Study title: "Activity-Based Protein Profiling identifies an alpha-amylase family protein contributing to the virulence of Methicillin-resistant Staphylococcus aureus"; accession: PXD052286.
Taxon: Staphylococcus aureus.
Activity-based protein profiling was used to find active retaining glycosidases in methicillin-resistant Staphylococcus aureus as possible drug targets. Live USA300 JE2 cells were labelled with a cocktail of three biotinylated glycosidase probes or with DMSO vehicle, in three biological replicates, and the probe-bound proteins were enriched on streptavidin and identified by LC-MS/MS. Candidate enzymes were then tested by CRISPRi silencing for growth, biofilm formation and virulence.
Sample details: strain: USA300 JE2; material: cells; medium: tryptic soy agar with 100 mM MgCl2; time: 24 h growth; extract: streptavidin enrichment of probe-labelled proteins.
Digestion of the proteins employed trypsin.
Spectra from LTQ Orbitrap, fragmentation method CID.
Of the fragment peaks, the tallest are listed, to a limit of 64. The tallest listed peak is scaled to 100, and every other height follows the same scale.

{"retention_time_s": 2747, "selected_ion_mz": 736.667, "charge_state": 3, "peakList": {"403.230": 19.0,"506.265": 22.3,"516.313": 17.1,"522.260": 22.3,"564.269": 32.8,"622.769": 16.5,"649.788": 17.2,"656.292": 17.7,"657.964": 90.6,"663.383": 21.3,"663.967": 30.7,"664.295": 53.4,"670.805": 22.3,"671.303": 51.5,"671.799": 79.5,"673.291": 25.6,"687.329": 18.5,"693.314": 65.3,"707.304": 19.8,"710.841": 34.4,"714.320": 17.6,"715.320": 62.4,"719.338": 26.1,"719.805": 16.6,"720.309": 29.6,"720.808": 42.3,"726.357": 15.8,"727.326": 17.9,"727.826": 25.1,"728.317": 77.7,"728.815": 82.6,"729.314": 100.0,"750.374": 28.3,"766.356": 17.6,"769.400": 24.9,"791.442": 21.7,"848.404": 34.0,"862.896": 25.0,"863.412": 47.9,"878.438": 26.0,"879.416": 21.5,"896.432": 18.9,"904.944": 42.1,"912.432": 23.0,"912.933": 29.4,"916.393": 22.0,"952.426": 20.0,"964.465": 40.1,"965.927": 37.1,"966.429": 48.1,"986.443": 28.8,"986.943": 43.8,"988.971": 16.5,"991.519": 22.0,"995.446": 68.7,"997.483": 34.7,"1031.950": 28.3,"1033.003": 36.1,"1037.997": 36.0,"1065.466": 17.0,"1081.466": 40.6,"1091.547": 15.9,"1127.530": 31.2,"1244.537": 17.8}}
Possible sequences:
1) AFPM(ox)FDNIEYTEDIEVMK - probable
Molecular formula: C99H146N20O33S2; Calculated mass: 2206.9803 Da; Measured neutral mass: 2206.979 Da; Residues whose order the peaks leave open: A1-F2, P3-I8, E12-I14, E15-K18
Ion assignments: 506.27 (y4); 863.41 (y7); 964.47 (y8); 1127.53 (y9); 564.27 (y9²⁺); 995.45 (y16²⁺); 663.97 (y16³⁺); 952.43 (b8); 1081.47 (b9); 1244.54 (b10); 986.44 (y16-H2O²⁺); 986.94 (y16-H2O²⁺ M+1)